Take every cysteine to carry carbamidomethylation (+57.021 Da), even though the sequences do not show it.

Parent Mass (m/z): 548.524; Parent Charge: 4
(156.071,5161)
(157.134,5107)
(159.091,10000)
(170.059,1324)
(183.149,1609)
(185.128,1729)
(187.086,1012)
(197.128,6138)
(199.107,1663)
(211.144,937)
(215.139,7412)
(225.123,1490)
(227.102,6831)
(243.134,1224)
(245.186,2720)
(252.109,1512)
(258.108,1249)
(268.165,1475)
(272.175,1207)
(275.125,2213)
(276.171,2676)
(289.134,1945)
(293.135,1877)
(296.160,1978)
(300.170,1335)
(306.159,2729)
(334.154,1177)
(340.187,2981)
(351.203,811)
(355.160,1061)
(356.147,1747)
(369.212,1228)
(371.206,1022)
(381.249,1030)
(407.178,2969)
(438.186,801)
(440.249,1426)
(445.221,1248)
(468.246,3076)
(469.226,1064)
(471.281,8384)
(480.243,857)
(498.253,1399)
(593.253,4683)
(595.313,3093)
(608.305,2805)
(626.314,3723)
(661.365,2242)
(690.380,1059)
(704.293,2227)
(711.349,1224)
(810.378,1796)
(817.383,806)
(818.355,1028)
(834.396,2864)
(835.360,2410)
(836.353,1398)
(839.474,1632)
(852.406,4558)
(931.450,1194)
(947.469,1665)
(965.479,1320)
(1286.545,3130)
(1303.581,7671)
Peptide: EIALWFKPEELNQWNHH
Est. probability: 0.90
Chemical formula: C103H143N27O27
Intensity explained: 34%
Taxon: Sordaria macrospora
Termini: one end was not made by the enzyme
Ion assignments:
| m/z | ion |
|---|---|
| 293.14 | y2 |
| 407.18 | y3 |
| 593.25 | y4 |
| 835.36 | y6 |
| 1303.58 | y10 |
| 243.13 | b2 |
| 275.13 | y2-H2O |
| 704.29 | y5-NH3 |
| 1286.55 | y10-NH3 |
| 225.12 | b2-H2O |
| 296.16 | b3-H2O |
| 215.14 | a2 |
| 356.15 | internal PEE |
| 371.21 | internal ALW |
| 438.19 | internal WNH |
| 469.23 | internal PEEL |
| 159.09 | W immonium |

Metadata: Sample source (organism): Sordaria macrospora. Conditions of this sample: strain: R19027 (wild type); genotype: wild type; genome: PRJNA391581; material: mycelium; time: 7 days; medium: BMM liquid medium; method: trypsin digestion, pH 8. Proteolytic enzyme: trypsin.